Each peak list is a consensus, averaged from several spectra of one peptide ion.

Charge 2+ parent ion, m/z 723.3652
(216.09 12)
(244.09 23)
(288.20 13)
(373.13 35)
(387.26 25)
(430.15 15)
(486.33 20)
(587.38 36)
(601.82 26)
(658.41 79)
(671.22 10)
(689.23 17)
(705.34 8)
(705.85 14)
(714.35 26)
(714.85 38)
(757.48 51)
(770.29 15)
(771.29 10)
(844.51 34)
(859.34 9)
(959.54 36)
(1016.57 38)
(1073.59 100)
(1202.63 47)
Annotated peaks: y2 +LR at 288.20 | y3 +V at 387.26 | y4 +V at 486.33 | y5 +T at 587.38 | y6 +A at 658.41 | y7 +V at 757.48 | y8 +S at 844.51 | y9 +N(+0.98) at 959.54 | y10 +G at 1016.57 | y11 +G at 1073.59 | y12 +E at 1202.63 | y12²⁺ at 601.82 | b2 +NE at 244.09 | b3 +E at 373.13 | b4 +G at 430.15 | b7 +GN(+0.98)S at 689.23 | b9 +VA at 859.34 | b7-H2O at 671.22 | b8-H2O at 770.29 | b8-NH3 at 771.29 | a2 at 216.09 | precursor-H2O²⁺ at 714.35 | precursor-NH3²⁺ at 714.85
Proposed peptides:
* NEEGGN(+0.98)SVATVVLR - 0.99
Share of listed intensity explained: 97% | Bonds covered: 11 of 13 | Order not shown by the fragments: N1-E2, L13-R14

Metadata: The sample material stems from Zea mays. Ion dissociation was performed by CID.